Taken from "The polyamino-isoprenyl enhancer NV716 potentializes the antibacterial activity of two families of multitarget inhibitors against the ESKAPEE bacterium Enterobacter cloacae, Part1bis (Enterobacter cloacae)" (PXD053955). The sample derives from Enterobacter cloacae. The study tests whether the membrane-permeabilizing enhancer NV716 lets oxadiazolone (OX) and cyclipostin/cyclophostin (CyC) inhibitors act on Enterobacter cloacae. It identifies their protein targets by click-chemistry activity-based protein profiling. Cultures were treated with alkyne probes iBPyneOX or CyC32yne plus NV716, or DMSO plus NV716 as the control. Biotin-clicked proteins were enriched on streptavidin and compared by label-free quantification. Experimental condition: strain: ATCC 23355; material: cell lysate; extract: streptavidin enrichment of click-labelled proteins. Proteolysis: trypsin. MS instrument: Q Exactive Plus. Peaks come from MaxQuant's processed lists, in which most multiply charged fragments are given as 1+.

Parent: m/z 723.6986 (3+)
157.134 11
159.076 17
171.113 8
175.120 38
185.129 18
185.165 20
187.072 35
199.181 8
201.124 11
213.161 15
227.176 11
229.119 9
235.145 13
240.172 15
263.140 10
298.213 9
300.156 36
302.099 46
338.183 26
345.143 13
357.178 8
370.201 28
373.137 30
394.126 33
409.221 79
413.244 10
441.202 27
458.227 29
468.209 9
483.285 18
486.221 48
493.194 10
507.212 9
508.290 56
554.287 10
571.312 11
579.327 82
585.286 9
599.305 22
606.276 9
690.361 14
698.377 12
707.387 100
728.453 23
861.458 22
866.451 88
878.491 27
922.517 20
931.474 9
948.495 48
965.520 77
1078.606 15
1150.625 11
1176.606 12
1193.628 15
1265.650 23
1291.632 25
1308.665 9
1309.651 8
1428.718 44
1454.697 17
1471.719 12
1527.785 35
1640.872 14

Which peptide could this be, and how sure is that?
GEDALIVYDDLSK[+43.0058]QAVAYR
Confidence: very likely
Lower-ranked matches: none found

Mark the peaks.
707.387 (y6), 579.327 (y5), 409.221 (y3), 965.520 (y8), 508.290 (y4), 486.221 (b5), 948.495 (y8-17), 302.099 (b3), 175.120 (y1), 300.156 (internal-DAL), 187.072 (b2), 394.126 (internal-YDD), 373.137 (b4), 458.227 (a5), 878.491 (y7), 338.183 (y2), 1291.632 (y11-17), 599.305 (b6), 861.458 (y7-17), 185.165 (internal-IV-28), 185.129 (internal-AL), 159.076 (a2), 1454.697 (y12-17), 1078.606 (y9), 213.161 (internal-IV), 1193.628 (y10), 690.361 (y6-17), 345.143 (a4), 235.145 (internal-VY-28), 1176.606 (y10-17), 698.377 (b7), 1471.719 (y12), 571.312 (a6), 227.176 (internal-LI), 201.124 (internal-LS), 157.134 (internal-AL-28), 413.244 (internal-DALI), 263.140 (internal-VY), 493.194 (internal-VYDD), 468.209 (b5-18), 229.119 (internal-DL), 298.213 (internal-ALI), 507.212 (internal-YDDL), 1308.665 (y11), 171.113 (internal-AV), 199.181 (internal-LI-28)

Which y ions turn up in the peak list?
y1, y2, y3, y4, y5, y6, y7, y8, y9, y10, y11 and y12.

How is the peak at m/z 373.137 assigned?
m/z 373.137: b4, the first 4 residues (GEDA), charge 1+.

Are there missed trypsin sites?
None were missed.

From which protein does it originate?
ATP synthase subunit alpha (atpA, A0A330GMN2), residues 253 to 271 (not unique: other genes encoding it, 1).